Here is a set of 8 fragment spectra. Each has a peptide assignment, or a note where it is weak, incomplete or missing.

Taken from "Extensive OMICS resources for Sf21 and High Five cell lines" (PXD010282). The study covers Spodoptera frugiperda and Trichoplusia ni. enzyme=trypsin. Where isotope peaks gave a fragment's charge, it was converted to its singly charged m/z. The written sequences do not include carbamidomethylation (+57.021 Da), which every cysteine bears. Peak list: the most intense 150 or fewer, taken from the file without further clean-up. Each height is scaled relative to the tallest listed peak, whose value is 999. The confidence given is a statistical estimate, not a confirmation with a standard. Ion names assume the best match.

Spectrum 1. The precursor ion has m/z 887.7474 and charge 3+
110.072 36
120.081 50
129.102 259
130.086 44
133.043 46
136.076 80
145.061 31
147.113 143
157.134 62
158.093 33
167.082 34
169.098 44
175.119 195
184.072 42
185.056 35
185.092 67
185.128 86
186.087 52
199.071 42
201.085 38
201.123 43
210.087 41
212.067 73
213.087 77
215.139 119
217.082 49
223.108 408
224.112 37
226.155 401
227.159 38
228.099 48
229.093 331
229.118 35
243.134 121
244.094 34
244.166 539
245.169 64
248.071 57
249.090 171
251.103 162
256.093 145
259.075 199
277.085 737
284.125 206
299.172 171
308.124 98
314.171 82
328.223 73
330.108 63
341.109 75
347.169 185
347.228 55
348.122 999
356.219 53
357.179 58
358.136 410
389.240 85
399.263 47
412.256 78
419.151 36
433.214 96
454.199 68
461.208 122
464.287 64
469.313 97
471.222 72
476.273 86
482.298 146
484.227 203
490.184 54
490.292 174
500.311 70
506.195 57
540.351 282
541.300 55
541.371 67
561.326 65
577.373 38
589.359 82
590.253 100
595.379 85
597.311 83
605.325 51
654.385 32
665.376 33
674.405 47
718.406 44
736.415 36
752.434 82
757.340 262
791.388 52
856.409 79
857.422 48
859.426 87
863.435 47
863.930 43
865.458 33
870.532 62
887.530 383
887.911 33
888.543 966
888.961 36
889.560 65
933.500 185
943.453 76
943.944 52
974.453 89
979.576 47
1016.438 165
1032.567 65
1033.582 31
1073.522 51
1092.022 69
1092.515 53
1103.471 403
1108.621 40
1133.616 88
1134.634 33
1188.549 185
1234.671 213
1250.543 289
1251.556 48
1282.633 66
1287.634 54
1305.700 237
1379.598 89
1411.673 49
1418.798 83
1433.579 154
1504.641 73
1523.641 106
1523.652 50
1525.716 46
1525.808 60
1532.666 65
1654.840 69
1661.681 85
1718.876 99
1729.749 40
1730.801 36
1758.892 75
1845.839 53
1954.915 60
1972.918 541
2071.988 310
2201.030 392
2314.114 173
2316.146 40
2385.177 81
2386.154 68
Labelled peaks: 147.113 [y1 +K], 244.166 [y2 +P], 469.313 [y4 +PK], 540.351 [y5 +A], 752.434 [y7 +PD], 979.576 [y9 +AR], 490.292 [y9^2+], 1108.621 [y10 +E], 863.435 [y15^2+], 943.453 [y16^2+ +C], 1972.918 [y17 +S], 2071.988 [y18 +V], 2201.030 [y19 +E], 2314.114 [y20 +I], 277.085 [b2 +M[+15.9949]E], 348.122 [b3 +A], 461.208 [b4 +I], 590.253 [b5 +E], 129.102 [y1-18], 130.086 [y1-17], 226.155 [y2-18], 1954.915 [y17-18], 1092.022 [y19-18^2+], 213.087 [b2-64], 259.075 [b2-18], 284.125 [b3-64], 330.108 [b3-18], 249.090 [a2], 433.214 [a4], 314.171 [EAI internal], 133.043 [C(cam) immonium], 227.159 [y2-18 M+1], 245.169 [y2 M+1], 863.930 [y15^2+ M+1], 1092.515 [y19-18^2+ M+1]
Proposed peptides:
1. M[+15.9949]EAIEVSCAEAW[+31.9898]QEARPDAPKPK (80%)
Precursor neutral mass: 2660.220 Da

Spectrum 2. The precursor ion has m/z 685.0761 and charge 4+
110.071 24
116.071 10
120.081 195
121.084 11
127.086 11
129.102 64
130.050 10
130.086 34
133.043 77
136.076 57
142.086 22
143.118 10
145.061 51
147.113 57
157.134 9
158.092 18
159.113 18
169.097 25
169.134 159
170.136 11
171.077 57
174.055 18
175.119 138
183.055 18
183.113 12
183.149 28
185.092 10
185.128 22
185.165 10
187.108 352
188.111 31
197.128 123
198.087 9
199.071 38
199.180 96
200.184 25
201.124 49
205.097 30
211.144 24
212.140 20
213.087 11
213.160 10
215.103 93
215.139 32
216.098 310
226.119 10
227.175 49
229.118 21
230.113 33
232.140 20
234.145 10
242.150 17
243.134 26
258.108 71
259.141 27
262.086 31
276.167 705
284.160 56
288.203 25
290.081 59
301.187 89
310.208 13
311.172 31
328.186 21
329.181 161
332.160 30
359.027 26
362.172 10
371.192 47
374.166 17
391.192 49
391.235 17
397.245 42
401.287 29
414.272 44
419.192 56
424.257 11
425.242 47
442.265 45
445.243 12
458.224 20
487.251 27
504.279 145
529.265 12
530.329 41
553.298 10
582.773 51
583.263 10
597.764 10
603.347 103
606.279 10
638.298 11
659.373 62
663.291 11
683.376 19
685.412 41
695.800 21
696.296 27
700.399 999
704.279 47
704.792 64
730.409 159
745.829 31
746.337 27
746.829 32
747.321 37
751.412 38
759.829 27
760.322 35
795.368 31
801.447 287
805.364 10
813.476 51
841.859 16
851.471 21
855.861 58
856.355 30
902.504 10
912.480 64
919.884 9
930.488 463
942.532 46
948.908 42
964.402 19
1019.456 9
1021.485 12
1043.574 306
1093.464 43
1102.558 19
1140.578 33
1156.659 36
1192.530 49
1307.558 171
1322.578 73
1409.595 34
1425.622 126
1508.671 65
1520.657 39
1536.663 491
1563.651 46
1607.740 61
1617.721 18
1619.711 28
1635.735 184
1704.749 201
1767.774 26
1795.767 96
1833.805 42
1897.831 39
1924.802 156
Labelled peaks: nothing assigned
Proposed peptides: no reliable match
Precursor neutral mass: 2736.275 Da

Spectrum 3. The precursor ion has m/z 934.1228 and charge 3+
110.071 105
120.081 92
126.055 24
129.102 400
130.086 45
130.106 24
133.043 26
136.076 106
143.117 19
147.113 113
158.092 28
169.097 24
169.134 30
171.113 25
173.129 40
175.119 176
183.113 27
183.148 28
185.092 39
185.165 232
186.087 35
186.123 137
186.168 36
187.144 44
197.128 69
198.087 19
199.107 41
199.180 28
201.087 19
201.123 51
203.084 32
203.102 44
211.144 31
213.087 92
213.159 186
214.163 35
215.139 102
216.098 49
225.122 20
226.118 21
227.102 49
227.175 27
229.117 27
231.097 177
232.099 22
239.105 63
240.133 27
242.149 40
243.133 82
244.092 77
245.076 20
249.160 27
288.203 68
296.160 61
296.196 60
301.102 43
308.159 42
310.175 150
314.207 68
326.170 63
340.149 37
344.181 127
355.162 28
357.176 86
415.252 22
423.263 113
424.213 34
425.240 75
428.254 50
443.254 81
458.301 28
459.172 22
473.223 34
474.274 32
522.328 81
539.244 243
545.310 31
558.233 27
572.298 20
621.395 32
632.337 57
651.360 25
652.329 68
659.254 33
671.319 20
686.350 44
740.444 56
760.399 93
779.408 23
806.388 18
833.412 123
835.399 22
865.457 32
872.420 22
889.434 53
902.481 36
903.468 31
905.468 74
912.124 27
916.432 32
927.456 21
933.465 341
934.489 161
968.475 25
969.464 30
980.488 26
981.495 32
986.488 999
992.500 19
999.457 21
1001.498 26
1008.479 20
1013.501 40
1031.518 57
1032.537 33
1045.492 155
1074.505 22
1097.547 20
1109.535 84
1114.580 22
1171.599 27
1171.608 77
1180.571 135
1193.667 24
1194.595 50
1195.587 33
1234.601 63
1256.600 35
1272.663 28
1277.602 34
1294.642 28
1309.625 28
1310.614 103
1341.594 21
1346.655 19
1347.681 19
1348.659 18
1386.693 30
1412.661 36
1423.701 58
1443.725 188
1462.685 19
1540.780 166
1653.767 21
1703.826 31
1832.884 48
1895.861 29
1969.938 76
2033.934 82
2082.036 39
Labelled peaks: 175.119 [y1 +R], 474.274 [y4 +GLE], 545.310 [y5 +A], 632.337 [y6 +S], 760.399 [y7 +Q], 889.434 [y8 +E], 986.488 [y9 +P], 1114.580 [y10 +K], 1171.608 [y11 +G], 1272.663 [y12 +T], 1386.693 [y13 +N], 201.087 [b2 +Q[+0.9840]A], 158.092 [y1-17], 308.159 [y6-17^2+], 872.420 [y8-17], 968.475 [y9-18], 969.464 [y9-17], 1097.547 [y10-17], 296.160 [b3-18], 424.213 [b4-18], 539.244 [b5-18], 652.329 [b6-18], 902.481 [b8-18], 903.468 [b8-17], 1031.518 [b9-18], 1194.595 [b10-18], 806.388 [b14-18^2+], 198.087 [SAG-18 internal], 216.098 [SAG internal], 242.149 [AGL internal], 355.162 [PEQ internal], 357.176 [LQD internal], 110.071 [H immonium], 136.076 [Y immonium]
Proposed peptides:
1. Q[+0.9840]ALQDLLHEYMANTGKPEQSAGLER (50%)
2. QALQDLLHEYMAN[+0.9840]TGKPEQSAGLER (25%)
3. QALQ[+0.9840]DLLHEYMANTGKPEQSAGLER (10%)
Precursor neutral mass: 2799.347 Da

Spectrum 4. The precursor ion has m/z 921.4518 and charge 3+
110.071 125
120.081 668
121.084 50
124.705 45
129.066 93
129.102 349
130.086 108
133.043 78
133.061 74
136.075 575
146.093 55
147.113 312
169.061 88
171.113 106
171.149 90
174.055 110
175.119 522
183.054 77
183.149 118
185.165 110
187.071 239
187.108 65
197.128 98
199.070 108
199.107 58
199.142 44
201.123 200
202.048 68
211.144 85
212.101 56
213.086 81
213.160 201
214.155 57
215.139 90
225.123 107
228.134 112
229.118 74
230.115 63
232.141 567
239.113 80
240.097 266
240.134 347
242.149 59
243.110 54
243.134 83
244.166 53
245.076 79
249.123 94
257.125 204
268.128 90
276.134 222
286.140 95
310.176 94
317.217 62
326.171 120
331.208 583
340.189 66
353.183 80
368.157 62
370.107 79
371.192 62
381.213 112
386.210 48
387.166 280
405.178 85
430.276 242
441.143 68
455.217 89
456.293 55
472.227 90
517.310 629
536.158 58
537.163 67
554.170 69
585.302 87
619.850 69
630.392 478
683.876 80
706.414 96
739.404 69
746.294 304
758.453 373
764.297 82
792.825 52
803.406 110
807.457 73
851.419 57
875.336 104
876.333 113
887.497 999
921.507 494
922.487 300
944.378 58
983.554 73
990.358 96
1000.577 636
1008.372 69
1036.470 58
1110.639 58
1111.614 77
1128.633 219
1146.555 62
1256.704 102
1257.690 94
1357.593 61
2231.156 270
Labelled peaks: 175.119 [y1 +R], 232.141 [y2 +G], 331.208 [y3 +V], 430.276 [y4 +V], 517.310 [y5 +S], 630.392 [y6 +L], 758.453 [y7 +Q], 887.497 [y8 +E], 1000.577 [y9 +L], 1128.633 [y10 +Q], 1256.704 [y11 +Q], 187.071 [b2 +EG], 286.140 [b3 +V], 554.170 [b5 +E[+23.9581]D], 764.297 [b7 +PL], 1008.372 [b9 +ED], 983.554 [y9-17], 1110.639 [y10-18], 1111.614 [y10-17], 619.850 [y11-18^2+], 683.876 [y12-18^2+], 169.061 [b2-18], 268.128 [b3-18], 536.158 [b5-18], 746.294 [b7-18], 875.336 [b8-18], 990.358 [b9-18], 171.113 [LG internal], 171.149 [VV-28 internal], 183.149 [PL-28 internal], 187.108 [SV internal], 199.142 [VV internal], 201.123 [TV internal], 211.144 [PL internal], 213.086 [DP internal], 214.155 [QL-28 internal], 215.139 [LE-28 internal], 225.123 [LE-18 internal], 228.134 [VQ internal], 229.118 [DL internal], 242.149 [QL internal], 243.134 [LE internal], 245.076 [ED internal], 257.125 [QQ internal], 326.171 [DPL internal], 340.189 [PLE internal], 353.183 [QLE-18 internal], 371.192 [QLE internal], 455.217 [DPLE internal], 876.333 [b8-18 M+1]
Proposed peptides:
1. EGVEDPLEDLGTVQQQLEQLSVVGR + an aluminium ion in place of three protons (+23.958 Da) (site open) (90%)
Precursor neutral mass: 2761.334 Da

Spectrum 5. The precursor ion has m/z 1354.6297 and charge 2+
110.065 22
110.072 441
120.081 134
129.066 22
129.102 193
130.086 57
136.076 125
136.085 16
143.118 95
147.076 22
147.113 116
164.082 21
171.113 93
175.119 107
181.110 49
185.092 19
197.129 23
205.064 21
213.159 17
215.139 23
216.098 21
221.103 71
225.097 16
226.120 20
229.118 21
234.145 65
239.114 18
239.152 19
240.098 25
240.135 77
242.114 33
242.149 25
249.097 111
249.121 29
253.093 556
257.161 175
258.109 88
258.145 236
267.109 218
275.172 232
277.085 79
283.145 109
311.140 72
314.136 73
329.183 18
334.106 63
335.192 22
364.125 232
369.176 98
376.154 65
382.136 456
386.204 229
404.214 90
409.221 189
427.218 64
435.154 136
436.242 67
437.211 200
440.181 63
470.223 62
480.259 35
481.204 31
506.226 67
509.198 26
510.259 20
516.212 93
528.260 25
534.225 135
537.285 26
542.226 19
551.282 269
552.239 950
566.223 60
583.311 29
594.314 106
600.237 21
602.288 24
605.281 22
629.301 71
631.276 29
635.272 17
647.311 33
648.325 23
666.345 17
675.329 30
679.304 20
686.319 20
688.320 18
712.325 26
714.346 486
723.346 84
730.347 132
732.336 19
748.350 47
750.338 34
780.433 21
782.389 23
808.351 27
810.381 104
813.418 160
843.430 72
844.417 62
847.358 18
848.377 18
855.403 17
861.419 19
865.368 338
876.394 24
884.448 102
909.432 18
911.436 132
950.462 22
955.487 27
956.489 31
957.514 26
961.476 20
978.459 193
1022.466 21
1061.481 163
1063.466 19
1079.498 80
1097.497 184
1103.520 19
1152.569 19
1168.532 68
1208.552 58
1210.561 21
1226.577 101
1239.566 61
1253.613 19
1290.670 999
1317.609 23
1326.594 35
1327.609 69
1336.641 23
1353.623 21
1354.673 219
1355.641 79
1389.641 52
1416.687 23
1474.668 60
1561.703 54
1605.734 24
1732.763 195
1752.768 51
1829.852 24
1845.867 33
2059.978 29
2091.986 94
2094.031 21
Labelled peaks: 147.113 [y1 +K], 275.172 [y2 +Q], 404.214 [y3 +E], 551.282 [y4 +F], 714.346 [y5 +Y], 813.418 [y6 +V], 884.448 [y7 +A], 955.487 [y8 +A], 1317.609 [y11 +TNM[+15.9949]], 171.113 [b2 +AV], 437.211 [b4 +EH], 552.239 [b5 +D], 750.338 [b7 +PT], 865.368 [b8 +D], 978.459 [b9 +I], 1079.498 [b10 +T], 1226.577 [b11 +F], 1389.641 [b12 +Y], 876.394 [b15^2+ +TNM[+15.9949]], 129.102 [y1-18], 130.086 [y1-17], 257.161 [y2-18], 258.145 [y2-17], 386.204 [y3-18], 1152.569 [y10-64], 1253.613 [y11-64], 1416.687 [y12-64], 534.225 [b5-18], 631.276 [b6-18], 732.336 [b7-18], 847.358 [b8-18], 1061.481 [b10-18], 1208.552 [b11-18], 686.319 [b12-18^2+], 143.118 [a2], 409.221 [a4], 950.462 [a9], 1353.623 [prec^2+], 197.129 [IT-18 internal], 215.139 [IT internal], 216.098 [TN internal], 225.097 [HD-28 internal], 229.118 [VE internal], 239.114 [EH-28 internal], 240.098 [EQ-18 internal], 242.149 [AAV internal], 249.097 [EH-18 internal], 249.121 [TF internal], 253.093 [HD internal], 258.109 [EQ internal], 267.109 [EH internal], 283.145 [FY-28 internal], 311.140 [FY internal], 314.136 [DPT internal], 364.125 [EHD-18 internal], 382.136 [EHD internal], 427.218 [PTDI internal], 440.181 [YFE internal], 481.204 [VEHD internal], 110.072 [H immonium], 120.081 [F immonium], 136.076 [Y immonium], 956.489 [y8 M+1]
Proposed peptides:
1. AVEHDPTDITFYTNM[+15.9949]AAVYFEQK selected as M+2 (99%)
Modifications: oxidation on M15; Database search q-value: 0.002; Precursor neutral mass: 2707.245 Da (M+2 peak)

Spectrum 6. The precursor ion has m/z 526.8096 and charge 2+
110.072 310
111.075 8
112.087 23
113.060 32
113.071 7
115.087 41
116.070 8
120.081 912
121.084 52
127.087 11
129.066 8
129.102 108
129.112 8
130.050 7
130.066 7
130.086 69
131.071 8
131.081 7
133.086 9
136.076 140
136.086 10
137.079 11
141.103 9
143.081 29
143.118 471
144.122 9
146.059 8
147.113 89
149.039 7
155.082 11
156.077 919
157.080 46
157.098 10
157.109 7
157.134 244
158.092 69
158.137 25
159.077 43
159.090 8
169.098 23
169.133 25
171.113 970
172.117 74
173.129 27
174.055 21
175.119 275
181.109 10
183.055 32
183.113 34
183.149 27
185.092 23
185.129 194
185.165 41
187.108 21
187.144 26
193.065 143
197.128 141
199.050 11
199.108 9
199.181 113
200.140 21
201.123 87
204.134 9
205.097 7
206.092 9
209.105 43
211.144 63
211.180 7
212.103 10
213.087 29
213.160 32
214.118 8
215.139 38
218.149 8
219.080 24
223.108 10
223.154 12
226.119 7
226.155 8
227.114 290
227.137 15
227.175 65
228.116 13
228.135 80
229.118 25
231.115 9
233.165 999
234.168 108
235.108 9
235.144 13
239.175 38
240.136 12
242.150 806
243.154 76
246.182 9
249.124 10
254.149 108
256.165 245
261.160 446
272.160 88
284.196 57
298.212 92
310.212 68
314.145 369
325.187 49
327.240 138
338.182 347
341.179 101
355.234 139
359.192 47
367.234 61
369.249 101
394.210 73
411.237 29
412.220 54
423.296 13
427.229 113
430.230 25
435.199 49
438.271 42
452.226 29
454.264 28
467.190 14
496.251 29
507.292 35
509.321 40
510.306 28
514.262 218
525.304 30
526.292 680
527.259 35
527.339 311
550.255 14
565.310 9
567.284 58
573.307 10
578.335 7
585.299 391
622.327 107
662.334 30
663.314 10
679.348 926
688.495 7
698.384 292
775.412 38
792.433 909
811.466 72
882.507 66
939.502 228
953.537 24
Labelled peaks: 156.077 [y1 +H], 227.114 [y2 +A], 314.145 [y3 +S], 427.229 [y4 +L], 514.262 [y5 +S], 585.299 [y6 +A], 698.384 [y7 +L], 811.466 [y8 +L], 882.507 [y9 +A], 953.537 [y10 +A], 171.113 [b2 +VA], 242.150 [b3 +A], 355.234 [b4 +L], 209.105 [y2-18], 496.251 [y5-18], 567.284 [y6-18], 143.118 [a2], 327.240 [a4], 254.149 [LAS-18 internal], 256.165 [AAL internal], 272.160 [LAS internal], 298.212 [ALL internal], 359.192 [ASLS internal], 369.249 [AALL internal], 110.072 [H immonium], 111.075 [H immonium M+1], 144.122 [a2 M+1], 157.080 [y1 M+1], 172.117 [b2 M+1], 228.116 [y2 M+1], 243.154 [b3 M+1]
Proposed peptides:
1. VAALLASLSAH (99%)
Modifications: none; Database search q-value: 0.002; Precursor neutral mass: 1051.605 Da

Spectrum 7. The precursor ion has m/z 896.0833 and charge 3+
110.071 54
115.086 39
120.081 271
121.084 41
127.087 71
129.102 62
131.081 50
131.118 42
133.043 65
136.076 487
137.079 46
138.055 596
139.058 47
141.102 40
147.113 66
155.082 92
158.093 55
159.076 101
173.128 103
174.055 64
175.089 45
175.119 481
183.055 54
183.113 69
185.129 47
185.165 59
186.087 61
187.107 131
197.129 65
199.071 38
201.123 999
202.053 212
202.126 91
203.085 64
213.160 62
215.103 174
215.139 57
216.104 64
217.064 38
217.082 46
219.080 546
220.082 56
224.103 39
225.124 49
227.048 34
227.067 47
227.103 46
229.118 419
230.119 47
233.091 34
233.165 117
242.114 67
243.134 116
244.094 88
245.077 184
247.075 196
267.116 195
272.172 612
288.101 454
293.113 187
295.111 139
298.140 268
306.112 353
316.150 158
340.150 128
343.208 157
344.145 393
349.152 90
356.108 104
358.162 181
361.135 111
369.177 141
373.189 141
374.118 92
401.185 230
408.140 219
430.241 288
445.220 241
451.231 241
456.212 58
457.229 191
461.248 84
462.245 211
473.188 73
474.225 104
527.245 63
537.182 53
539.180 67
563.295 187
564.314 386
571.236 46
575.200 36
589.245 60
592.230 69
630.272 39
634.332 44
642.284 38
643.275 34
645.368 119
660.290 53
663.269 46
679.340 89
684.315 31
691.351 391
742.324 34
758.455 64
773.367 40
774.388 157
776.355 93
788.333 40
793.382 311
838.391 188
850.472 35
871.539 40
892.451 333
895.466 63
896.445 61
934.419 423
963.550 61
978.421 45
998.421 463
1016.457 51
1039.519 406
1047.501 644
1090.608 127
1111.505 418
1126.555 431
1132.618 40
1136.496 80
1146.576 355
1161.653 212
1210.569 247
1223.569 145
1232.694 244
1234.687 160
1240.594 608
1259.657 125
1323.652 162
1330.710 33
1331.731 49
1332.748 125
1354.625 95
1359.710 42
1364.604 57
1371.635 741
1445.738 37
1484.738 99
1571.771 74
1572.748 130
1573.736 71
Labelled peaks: 175.119 [y1 +R], 272.172 [y2 +P], 229.118 [b2 +DI], 316.150 [b3 +S], 589.245 [b6 +ASD], 773.367 [b8 +LA], 1016.457 [b10 +NE], 158.093 [y1-17], 298.140 [b3-18], 369.177 [b4-18], 456.212 [b5-18], 571.236 [b6-18], 684.315 [b7-18], 201.123 [a2], 133.043 [C(cam) immonium], 136.076 [Y immonium], 137.079 [Y immonium M+1], 202.126 [a2 M+1], 230.119 [b2 M+1]
Proposed peptides:
1. DISASDLANEYN[+0.9840]ALVLCM[+15.9949]GATWPR selected as M+2 (30%)
2. DISASDLAN[+0.9840]EYNALVLCM[+15.9949]GATWPR selected as M+2 (25%)
Precursor neutral mass: 2685.228 Da (M+2 peak)

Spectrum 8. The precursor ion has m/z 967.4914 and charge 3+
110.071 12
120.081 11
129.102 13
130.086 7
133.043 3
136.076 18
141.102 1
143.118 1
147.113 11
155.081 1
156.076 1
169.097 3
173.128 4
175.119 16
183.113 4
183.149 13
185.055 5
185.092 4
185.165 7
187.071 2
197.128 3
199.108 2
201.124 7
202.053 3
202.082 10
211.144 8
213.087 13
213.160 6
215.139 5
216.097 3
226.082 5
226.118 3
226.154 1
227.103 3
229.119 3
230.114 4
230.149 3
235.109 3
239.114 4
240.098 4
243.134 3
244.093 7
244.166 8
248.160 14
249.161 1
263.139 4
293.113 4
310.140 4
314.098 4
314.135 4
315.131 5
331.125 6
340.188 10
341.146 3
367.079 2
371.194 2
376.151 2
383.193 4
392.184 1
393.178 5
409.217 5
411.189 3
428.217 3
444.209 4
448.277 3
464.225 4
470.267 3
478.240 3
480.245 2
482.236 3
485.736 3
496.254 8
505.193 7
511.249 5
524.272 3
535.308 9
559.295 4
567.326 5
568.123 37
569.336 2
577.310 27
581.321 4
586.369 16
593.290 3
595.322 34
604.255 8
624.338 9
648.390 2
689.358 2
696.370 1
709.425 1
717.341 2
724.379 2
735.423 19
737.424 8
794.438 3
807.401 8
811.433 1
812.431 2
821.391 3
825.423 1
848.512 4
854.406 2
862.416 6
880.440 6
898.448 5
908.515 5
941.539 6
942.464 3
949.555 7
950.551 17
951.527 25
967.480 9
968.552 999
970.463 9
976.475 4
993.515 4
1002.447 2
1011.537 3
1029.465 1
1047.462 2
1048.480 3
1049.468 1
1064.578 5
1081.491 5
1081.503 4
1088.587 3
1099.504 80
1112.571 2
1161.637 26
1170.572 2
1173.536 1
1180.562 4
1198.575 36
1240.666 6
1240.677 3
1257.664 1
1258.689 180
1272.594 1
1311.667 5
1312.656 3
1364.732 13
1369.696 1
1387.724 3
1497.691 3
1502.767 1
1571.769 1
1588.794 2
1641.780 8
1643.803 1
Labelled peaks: 147.113 [y1 +K], 248.160 [y2 +T], 448.277 [y4 +SI], 535.308 [y5 +S], 648.390 [y6 +L], 735.423 [y7 +S], 848.512 [y8 +I], 949.555 [y9 +T], 1064.578 [y10 +D], 1161.637 [y11 +P], 581.321 [y11^2+], 1258.689 [y12 +P], 1387.724 [y13 +E], 1588.794 [y15 +SN], 409.217 [b4], 496.254 [b5 +S], 595.322 [b6 +V], 807.401 [b8 +PD], 970.463 [b9 +Y], 485.736 [b9^2+], 1099.504 [b10 +E], 1198.575 [b11 +V], 1311.667 [b12 +L], 1641.780 [b15 +SNE], 821.391 [b15^2+], 129.102 [y1-18], 130.086 [y1-17], 230.149 [y2-18], 1240.666 [y12-18], 1571.769 [y15-17], 478.240 [b5-18], 577.310 [b6-18], 1081.491 [b10-18], 1180.562 [b11-18], 143.118 [a2], 244.166 [a3], 567.326 [a6], 942.464 [a9], 1170.572 [a11], 173.128 [LS-28 internal], 183.113 [LS-18 internal], 185.092 [PD-28 internal], 185.165 [VL-28 internal], 197.128 [VP internal], 199.108 [EP-28 internal], 201.124 [LS internal], 202.082 [SN internal], 213.087 [PD internal], 213.160 [VL internal], 215.139 [TI internal], 216.097 [NE-28 internal], 226.082 [NE-18 internal], 227.103 [EP internal], 229.119 [EV internal], 239.114 [TH internal], 244.093 [NE internal], 293.113 [YE internal], 310.140 [PPD internal], 314.135 [PDT internal], 331.125 [SNE internal], 341.146 [NEP internal], 376.151 [PDY internal], 392.184 [YEV internal], 411.189 [PPDT internal], 444.209 [LSNE internal], 505.193 [PDYE internal], 524.272 [PPDTI internal], 717.341 [PDYEVL internal], 110.071 [H immonium], 136.076 [Y immonium], 249.161 [y2 M+1], 950.551 [y9 M+1]
Proposed peptides:
1. LGTHSVPDYEVLSNEPPDTISLSSITK selected as M+1 (98%)
Modifications: none; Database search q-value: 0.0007; Precursor neutral mass: 2899.452 Da (M+1 peak)